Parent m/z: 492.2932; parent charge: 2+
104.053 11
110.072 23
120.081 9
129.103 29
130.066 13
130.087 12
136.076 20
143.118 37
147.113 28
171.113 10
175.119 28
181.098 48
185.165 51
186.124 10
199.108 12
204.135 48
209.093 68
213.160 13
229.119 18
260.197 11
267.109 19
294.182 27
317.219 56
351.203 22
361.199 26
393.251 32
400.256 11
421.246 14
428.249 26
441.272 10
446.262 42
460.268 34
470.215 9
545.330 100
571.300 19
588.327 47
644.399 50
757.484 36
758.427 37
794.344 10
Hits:
  EPLVVELGK, confident
Theoretical neutral mass: 982.5699 Da
Precursor mass error: +2.0 ppm
Intensity explained: 60%
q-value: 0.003
From protein: peptidylprolyl isomerase (fkbp11, Q7ZZA3)
Protein positions: 75-83
Order not fixed by the main ion series: E1-P2
Peak identities: y1 (147.113), y2 (204.135), y3 (317.219), y4 (446.262), y5 (545.330), y6 (644.399), y7 (757.484), y1-H2O (129.103), y1-NH3 (130.087), y2-H2O (186.124), y4-H2O (428.249), b2-H2O (209.093), b4-H2O (421.246), a2 (199.108), internal LG-CO (143.118), internal LG (171.113), internal LV-CO (185.165), internal LV (213.160), internal VE (229.119), internal LVVE (441.272)

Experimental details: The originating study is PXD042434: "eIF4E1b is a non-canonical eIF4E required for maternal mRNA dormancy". Sample organism: Danio rerio. The protease used was trypsin. The fragmentation method was HCD.